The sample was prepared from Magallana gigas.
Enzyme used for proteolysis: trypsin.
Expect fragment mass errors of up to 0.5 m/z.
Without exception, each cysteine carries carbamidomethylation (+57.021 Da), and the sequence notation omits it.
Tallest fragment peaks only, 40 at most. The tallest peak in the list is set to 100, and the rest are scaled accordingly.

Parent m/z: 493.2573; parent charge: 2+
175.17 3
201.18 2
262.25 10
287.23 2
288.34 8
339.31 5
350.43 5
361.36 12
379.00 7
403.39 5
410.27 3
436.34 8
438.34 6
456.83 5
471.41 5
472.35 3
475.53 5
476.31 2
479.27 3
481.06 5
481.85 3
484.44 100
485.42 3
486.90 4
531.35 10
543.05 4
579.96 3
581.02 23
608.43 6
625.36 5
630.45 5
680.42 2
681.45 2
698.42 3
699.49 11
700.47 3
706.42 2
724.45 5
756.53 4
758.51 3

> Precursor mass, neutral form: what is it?
First m/z − 1.00728, then × 2: 984.500 Da.

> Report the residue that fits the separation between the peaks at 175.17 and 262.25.
Subtraction gives 87.08, which matches the residue mass of serine (S) (87.03).

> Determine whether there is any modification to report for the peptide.
No modification to report.

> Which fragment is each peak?
  175.17 y1
  262.25 y2
  361.36 y3
  699.49 y6
  756.53 y7
  436.34 y8++
  287.23 b4
  625.36 b7
  724.45 b8
  471.41 y4-H2O
  479.27 b6-H2O
  608.43 b7-NH3
  706.42 b8-H2O
  484.44 parent-H2O++
  700.47 y6 iso1

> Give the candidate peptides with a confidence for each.
GGDGPLQVSR (confident, 99%)